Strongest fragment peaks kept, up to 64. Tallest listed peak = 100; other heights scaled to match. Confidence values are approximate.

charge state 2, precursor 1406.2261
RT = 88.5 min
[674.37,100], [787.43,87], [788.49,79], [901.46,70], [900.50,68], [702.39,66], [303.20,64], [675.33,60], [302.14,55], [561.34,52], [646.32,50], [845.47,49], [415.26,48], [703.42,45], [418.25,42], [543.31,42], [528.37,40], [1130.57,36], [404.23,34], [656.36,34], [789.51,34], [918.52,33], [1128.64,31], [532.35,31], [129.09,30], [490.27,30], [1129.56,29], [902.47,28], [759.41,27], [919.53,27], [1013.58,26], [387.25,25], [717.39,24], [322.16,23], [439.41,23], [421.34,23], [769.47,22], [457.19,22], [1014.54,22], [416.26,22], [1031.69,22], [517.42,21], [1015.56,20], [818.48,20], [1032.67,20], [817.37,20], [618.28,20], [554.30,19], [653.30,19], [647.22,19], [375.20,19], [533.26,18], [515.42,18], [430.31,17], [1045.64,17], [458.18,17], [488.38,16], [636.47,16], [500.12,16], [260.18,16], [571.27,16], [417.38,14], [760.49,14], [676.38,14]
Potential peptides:
  MKDDAIIILDPVNQDVITDGLNN(deam)GVK, 95%
Mods: deamidation on N23
Formula: C121H203N31O43S
Precursor error: +0.2 ppm
Intensity explained: 46%
Backbone bonds with an ion: 17 of 25
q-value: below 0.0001
Measured neutral mass: 2810.438 Da
Residues whose order the peaks leave open: M1-K2, P11-D15, G20-L21, G24-K26
Annotation:
m/z 674.37: b6
m/z 787.43: b7
m/z 900.50: b8
m/z 702.39: y7
m/z 303.20: y3
m/z 561.34: b5
m/z 646.32: a6
m/z 418.25: y4
m/z 543.31: b5-H2O
m/z 1130.57: y11
m/z 656.36: b6-H2O
m/z 918.52: y9
m/z 1128.64: b10
m/z 532.35: y5
m/z 129.09: y1-H2O
m/z 490.27: b4
m/z 759.41: a7
m/z 1013.58: b9
m/z 769.47: b7-H2O
m/z 1031.69: y10
m/z 817.37: y8
m/z 375.20: b3
m/z 260.18: b2

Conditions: The protein sample was treated with trypsin for digestion. Data were collected on Orbitrap Fusion Lumos. Fragments were measured at unit resolution, so match them within 0.5 m/z.